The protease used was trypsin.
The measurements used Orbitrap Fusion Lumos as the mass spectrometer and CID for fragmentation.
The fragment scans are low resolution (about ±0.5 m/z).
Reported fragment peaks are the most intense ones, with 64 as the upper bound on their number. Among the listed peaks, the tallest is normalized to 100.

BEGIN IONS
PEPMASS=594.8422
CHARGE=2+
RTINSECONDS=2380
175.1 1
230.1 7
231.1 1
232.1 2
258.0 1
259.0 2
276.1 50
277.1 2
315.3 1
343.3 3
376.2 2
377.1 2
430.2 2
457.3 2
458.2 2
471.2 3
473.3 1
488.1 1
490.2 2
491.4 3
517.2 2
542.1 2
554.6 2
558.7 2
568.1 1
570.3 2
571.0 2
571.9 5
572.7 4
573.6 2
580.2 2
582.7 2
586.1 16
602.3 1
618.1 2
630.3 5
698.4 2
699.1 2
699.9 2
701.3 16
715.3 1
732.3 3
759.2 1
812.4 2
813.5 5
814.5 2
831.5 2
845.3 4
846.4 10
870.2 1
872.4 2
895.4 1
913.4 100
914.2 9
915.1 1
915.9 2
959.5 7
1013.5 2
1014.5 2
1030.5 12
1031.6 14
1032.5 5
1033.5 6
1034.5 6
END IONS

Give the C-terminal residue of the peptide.
It is arginine (R).

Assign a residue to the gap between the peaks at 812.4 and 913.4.
The interval measures 101.0 and matches threonine (T), residue mass 101.0.

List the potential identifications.
[TMT6plex]-SLSTPPTTR - firm

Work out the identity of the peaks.
y2: 276.1
b3: 517.2
precursor-H2O^2: 586.1
b4: 618.1
b6: 812.4
y8: 872.4
b7: 913.4
b7+i: 914.2
b8: 1014.5

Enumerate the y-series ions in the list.
y2 and y8.